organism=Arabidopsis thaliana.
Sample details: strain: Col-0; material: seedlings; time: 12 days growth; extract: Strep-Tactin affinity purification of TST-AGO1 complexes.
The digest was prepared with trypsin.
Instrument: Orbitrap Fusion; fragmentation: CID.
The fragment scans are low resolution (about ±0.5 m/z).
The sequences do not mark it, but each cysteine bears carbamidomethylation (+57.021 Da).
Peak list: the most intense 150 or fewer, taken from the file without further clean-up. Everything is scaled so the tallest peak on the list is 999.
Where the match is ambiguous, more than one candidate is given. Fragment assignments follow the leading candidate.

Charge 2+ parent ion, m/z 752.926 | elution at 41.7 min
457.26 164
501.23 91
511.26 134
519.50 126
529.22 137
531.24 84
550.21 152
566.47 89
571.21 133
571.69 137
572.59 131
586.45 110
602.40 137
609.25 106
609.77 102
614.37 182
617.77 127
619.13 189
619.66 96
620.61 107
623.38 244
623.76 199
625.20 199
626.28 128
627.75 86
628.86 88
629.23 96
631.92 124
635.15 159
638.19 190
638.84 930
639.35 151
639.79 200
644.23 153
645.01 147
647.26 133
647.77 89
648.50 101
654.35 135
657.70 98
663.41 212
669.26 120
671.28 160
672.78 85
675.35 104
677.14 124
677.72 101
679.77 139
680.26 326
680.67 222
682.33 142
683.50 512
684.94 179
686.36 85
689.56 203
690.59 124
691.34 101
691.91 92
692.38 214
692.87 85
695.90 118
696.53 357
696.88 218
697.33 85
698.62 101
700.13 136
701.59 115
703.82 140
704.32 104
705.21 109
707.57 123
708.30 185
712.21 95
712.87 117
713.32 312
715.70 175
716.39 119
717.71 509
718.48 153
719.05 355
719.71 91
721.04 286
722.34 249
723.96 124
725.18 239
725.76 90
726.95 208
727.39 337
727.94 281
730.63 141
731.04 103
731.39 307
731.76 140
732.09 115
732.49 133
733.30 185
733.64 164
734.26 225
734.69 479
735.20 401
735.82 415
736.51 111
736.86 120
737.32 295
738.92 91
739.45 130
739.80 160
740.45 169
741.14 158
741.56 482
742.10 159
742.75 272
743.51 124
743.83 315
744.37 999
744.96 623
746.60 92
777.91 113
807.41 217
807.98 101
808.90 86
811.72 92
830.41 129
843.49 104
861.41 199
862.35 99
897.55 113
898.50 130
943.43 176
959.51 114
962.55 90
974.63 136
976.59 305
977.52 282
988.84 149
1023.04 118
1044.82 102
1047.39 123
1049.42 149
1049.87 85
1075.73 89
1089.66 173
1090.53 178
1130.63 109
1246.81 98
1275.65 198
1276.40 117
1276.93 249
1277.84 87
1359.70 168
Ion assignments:
- y12^2, 638.84
- precursor-18^2, 743.83
- y9, 976.59
- y8, 861.41
- y12, 1275.65
- y7, 733.30
- y10, 1089.66
- b6, 644.23
- y6, 602.40
- b5, 529.22
- b9, 974.63
- b5-18, 511.26
- y8 iso1, 862.35
- y5, 531.24
Best hit: TKADIDKMATGLIK
Estimated probability: 0.99
Monoisotopic mass: 1503.8331 Da | Bonds covered: 7 of 13